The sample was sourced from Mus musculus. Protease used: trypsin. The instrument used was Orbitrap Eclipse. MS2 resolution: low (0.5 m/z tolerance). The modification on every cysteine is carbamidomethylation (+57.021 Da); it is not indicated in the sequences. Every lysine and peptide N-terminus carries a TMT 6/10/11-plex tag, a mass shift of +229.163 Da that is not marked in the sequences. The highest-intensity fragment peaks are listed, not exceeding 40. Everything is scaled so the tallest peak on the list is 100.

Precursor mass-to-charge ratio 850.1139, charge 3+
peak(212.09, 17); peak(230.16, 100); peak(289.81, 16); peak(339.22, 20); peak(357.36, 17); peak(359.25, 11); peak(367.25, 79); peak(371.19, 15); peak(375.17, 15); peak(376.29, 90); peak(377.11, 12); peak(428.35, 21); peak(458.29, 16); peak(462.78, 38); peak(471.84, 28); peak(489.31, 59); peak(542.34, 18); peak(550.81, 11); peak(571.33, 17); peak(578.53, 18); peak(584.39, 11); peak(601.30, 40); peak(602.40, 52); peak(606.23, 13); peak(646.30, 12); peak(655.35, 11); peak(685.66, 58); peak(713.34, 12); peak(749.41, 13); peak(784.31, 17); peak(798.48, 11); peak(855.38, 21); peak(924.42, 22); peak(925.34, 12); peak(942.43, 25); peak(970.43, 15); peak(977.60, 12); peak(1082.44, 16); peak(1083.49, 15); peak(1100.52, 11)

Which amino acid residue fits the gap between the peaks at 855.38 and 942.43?
Here the gap is 87.05, a match for serine (S) with its residue mass of 87.03.

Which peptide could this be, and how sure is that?
#1 HPNYNSWTLDNDIM[Oxidation]LIK | 99%

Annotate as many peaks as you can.
289.81: b3²⁺, 339.22: a1, 359.25: y1-NH3, 367.25: b1, 371.19: b4²⁺, 375.17: y4²⁺, 376.29: y1, 377.11: y1 isotope, 428.35: b5²⁺, 471.84: b6²⁺, 489.31: y2, 584.39: y3-H2O, 602.40: y3, 606.23: b8-H2O²⁺, 713.34: a4, 749.41: y4, 855.38: b5, 924.42: b6-H2O, 925.34: b6-H2O isotope, 942.43: b6, 977.60: y6, 1100.52: a7

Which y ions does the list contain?
y1, y2, y3, y4 and y6.

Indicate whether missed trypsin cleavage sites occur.
There are none.

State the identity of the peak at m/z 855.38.
Identity of m/z 855.38: b5 - the first 5 residues (HPNYN), charge 1+.

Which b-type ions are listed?
b1, b3, b4, b5 and b6.